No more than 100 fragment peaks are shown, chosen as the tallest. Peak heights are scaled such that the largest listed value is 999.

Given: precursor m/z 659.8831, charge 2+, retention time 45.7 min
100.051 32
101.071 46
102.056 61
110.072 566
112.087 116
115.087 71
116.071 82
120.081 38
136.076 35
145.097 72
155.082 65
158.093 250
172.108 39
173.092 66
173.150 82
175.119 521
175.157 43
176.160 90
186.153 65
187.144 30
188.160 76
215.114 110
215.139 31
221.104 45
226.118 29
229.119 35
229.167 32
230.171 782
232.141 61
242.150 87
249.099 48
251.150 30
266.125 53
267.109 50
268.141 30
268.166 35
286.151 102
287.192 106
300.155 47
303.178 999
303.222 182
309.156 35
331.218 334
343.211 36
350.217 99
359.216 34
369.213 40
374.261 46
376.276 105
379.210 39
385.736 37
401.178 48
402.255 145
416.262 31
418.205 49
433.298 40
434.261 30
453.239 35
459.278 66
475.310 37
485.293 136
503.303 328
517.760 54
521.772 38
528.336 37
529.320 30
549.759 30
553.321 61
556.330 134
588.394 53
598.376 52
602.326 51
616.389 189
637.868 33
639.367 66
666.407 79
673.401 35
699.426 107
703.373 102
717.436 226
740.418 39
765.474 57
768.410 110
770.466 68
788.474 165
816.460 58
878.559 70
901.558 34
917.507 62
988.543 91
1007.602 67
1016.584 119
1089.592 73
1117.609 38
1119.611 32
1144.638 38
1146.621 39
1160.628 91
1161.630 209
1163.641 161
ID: (+229.16)-TATITALDAGR (prob. 0.99)
Modifications: a TMT 6/10/11-plex tag on the N-terminus
Molecular formula: C53[13C]4H100N15[15N]O19
Precursor mass error: +4.6 ppm
Matched intensity: 60%
Backbone bonds with an ion: 10 of 10
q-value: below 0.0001
Peaks accounted for: R-17 immonium (112.087) | internal AT-28 (145.097) | internal AT-18 (155.082) | y1-17 (158.093) | internal AT (173.092) | y1 (175.119) | internal TI-28 (187.144) | y2-17 (215.114) | internal TI (215.139) | internal LD (229.119) | whole tag (230.171) | y2 (232.141) | y3-17 (286.151) | internal ALD (300.155) | y3 (303.178) | a1 (303.222) | b1 (331.218) | a2 (374.261) | y4-17 (401.178) | b2 (402.255) | y4 (418.205) | a3 (475.310) | b3-18 (485.293) | b3 (503.303) | a4 (588.394) | b4-18 (598.376) | y6 (602.326) | b4 (616.389) | b5-18 (699.426) | y7 (703.373) | b5 (717.436) | b6-18 (770.466) | b6 (788.474) | y8 (816.460) | b7 (901.558) | y9 (917.507) | y10 (988.543) | b8 (1016.584) | b10 (1144.638)
Likely co-fragmented peptide: (+229.16)-TPGAM(+15.99)EHELVLHQLR, charge 3, m/z 659.36; its peaks: y3 (416.262) | y4 (553.321) | b4 (556.330) | y5 (666.407) | y6 (765.474) | y7 (878.559) | y8 (1007.602)

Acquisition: Sample source (organism): Mus musculus. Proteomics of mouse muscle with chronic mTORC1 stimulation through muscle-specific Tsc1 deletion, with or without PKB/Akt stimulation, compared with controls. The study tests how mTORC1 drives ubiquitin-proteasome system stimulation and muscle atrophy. Conditions of this sample: material: skeletal muscle. Cleavage enzyme: trypsin. Spectra were acquired on Q Exactive HF.